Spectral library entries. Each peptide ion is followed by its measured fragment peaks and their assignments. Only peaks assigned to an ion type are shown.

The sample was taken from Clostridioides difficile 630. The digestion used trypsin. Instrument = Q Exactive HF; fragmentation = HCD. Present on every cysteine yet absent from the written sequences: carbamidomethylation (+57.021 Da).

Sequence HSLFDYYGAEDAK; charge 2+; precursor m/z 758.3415
• productMz 110.072; height 999; ann immonium H
• productMz 129.103; height 220; ann y1-H2O
• productMz 130.086; height 101; ann y1-NH3
• productMz 136.076; height 100; ann immonium Y
• productMz 147.113; height 146; ann y1
• productMz 197.104; height 81; ann a2
• productMz 200.140; height 46; ann y2-H2O
• productMz 201.123; height 44; ann y2-NH3
• productMz 207.087; height 57; ann b2-H2O
• productMz 218.150; height 284; ann y2
• productMz 225.099; height 593; ann b2
• productMz 333.178; height 139; ann y3
• productMz 338.183; height 89; ann b3
• productMz 462.219; height 81; ann y4
• productMz 485.250; height 39; ann b4
• productMz 533.257; height 65; ann y5
• productMz 582.265; height 56; ann b5-H2O
• productMz 590.280; height 189; ann y6
• productMz 600.274; height 111; ann b5
• productMz 749.334; height 135; ann precursor-H2O++
• productMz 753.339; height 136; ann y7
• productMz 763.338; height 97; ann b6
• productMz 916.406; height 168; ann y8
• productMz 926.398; height 57; ann b7
• productMz 1031.438; height 120; ann y9
• productMz 1178.501; height 190; ann y10
• productMz 1291.585; height 193; ann y11
• productMz 1298.534; height 69; ann b11
• productMz 1378.619; height 186; ann y12
Estimated probability: 0.99